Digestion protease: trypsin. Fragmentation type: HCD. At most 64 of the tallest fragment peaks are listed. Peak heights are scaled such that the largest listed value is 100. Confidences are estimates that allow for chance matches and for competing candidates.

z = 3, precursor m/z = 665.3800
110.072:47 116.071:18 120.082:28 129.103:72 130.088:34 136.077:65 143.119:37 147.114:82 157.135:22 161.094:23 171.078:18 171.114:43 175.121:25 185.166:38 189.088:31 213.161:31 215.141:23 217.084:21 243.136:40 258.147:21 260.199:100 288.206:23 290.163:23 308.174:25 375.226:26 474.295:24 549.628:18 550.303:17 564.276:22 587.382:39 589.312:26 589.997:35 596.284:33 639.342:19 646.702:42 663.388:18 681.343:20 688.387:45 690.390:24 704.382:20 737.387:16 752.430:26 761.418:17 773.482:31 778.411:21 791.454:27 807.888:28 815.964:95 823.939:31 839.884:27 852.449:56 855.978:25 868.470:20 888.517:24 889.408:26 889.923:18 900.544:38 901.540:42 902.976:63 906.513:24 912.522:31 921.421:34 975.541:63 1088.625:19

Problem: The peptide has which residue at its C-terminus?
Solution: That is lysine (K).

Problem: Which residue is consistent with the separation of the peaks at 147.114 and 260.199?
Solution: They sit 113.085 apart, and that matches leucine or isoleucine (L/I) (residue mass 113.084).

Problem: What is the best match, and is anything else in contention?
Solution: {"VAIEHLDKISDSVLVDIK": "very strong"}

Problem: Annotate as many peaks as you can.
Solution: [(147.114, "y1"), (260.199, "y2"), (375.226, "y3"), (474.295, "y4"), (587.382, "y5"), (773.482, "y7"), (888.517, "y8"), (975.541, "y9"), (1088.625, "y10"), (791.454, "y14 2+"), (855.978, "y15 2+"), (912.522, "y16 2+"), (171.114, "b2"), (550.303, "b5"), (663.388, "b6"), (778.411, "b7"), (906.513, "b8"), (704.382, "b13 2+"), (129.103, "y1-H2O"), (130.088, "y1-NH3"), (143.119, "a2"), (110.072, "Imm-H")]